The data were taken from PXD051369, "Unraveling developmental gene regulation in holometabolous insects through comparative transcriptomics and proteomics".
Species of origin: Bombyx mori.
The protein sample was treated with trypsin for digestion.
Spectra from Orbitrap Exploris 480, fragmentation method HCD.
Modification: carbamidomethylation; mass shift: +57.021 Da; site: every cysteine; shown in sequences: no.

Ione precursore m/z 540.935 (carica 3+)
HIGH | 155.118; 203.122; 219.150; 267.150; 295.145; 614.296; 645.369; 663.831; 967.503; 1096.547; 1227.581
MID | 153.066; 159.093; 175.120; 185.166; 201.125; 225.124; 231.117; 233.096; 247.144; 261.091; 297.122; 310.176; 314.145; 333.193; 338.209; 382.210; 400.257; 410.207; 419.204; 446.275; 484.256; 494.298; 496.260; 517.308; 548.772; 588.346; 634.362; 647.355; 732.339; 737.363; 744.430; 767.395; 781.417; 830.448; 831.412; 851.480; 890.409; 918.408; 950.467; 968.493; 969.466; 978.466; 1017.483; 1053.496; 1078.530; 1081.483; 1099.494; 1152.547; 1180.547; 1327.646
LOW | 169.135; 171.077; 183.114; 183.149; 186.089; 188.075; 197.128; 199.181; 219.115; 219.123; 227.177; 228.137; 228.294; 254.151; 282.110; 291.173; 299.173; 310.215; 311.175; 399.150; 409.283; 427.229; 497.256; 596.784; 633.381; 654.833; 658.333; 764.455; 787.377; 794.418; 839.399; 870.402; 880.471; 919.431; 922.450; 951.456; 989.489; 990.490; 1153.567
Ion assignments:
  310.176 y2 +YK
  496.260 y3 +W
  767.395 y5 +RD
  880.471 y6 +L
  967.503 y7 +S
  484.256 y7++
  1096.547 y8 +E
  548.772 y8++
  1227.581 y9 +M
  614.296 y9++
  663.831 y10++ +V
  737.363 y11++ +F
  295.145 b2 +FF
  950.467 y7-NH3
  1078.530 y8-H2O
  654.833 y10-H2O++
  267.150 a2
  159.093 immonium W
Likeliest peptide: FFVMESLRDWYK (confident, 99%)
Formula: C78H109N17O19S
Share of listed intensity explained: 39%
Bond coverage: 9 of 11
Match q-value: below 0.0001
Taxon: Bombyx mori
Stretches of unproven order: R8-D9, Y11-K12